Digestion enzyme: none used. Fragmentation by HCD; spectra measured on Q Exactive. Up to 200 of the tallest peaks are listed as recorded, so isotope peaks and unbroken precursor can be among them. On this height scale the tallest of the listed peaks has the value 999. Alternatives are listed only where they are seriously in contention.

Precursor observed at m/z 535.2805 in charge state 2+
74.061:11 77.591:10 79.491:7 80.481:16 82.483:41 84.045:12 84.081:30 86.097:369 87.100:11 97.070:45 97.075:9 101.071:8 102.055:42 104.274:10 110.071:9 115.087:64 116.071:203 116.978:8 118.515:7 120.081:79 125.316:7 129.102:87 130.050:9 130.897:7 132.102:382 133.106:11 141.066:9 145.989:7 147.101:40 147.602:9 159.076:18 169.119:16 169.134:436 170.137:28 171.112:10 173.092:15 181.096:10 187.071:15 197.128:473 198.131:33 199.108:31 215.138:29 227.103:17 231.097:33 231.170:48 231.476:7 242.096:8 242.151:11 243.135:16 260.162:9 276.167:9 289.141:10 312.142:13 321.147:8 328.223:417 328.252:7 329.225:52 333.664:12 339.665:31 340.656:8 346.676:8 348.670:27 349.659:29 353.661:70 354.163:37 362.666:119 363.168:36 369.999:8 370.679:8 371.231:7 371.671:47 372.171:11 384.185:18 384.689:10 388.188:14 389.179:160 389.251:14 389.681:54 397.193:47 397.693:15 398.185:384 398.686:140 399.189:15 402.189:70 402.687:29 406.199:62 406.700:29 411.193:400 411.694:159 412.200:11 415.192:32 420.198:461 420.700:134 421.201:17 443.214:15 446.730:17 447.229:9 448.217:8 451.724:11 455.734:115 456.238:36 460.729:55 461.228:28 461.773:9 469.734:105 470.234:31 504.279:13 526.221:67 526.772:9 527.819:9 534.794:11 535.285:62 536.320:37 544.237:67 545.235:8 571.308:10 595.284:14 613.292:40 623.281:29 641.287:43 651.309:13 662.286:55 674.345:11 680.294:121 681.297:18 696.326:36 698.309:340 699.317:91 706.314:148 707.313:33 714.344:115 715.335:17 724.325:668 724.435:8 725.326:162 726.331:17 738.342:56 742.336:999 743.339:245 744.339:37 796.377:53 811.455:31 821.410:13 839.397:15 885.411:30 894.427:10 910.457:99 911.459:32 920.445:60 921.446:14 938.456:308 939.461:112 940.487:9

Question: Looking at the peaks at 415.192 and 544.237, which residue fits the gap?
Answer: The observed gap, 129.045, agrees with the residue mass of glutamate (E), 129.043.

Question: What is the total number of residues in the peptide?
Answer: It has 9 residues.

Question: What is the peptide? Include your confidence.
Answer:
1. EEREPTPVL | confident

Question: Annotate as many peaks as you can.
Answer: 74.061 T immonium; 84.045 E-18 immonium; 86.097 L/I immonium; 87.100 L/I immonium M+1; 102.055 a1; 132.102 y1; 133.106 y1 M+1; 169.134 internal PV-28; 170.137 internal PV-28 M+1; 171.112 internal PT-28; 181.096 internal PT-18; 197.128 internal PV; 198.131 internal PV M+1; 199.108 internal PT; 227.103 internal EP; 231.097 a2; 231.170 y2; 312.142 b5-18^2+; 321.147 b5^2+; 328.223 y3; 329.225 y3 M+1; 362.666 b6-18^2+; 363.168 b6-18^2+ M+1; 371.671 b6^2+; 372.171 b6^2+ M+1; 411.193 b7-18^2+; 411.694 b7-18^2+ M+1; 415.192 b3; 420.198 b7^2+; 420.700 b7^2+ M+1; 421.201 b7^2+ M+2; 460.729 b8-18^2+; 461.228 b8-18^2+ M+1; 469.734 b8^2+; 470.234 b8^2+ M+1; 526.221 b4-18; 526.772 prec-17^2+; 544.237 b4; 613.292 a5; 623.281 b5-18; 641.287 b5; 714.344 a6; 724.325 b6-18; 725.326 b6-18 M+1; 726.331 b6-18 M+2; 742.336 b6; 743.339 b6 M+1; 744.339 b6 M+2; 839.397 b7; 910.457 a8; 911.459 a8 M+1; 920.445 b8-18; 921.446 b8-18 M+1; 938.456 b8; 939.461 b8 M+1
Probable co-eluting peptide: GEFSM[Oxidation]DLRT (2+, m/z 536.24): 187.071 b2; 276.167 y2; 389.251 y3; 504.279 y4; 651.309 y5; 738.342 y6; 885.411 y7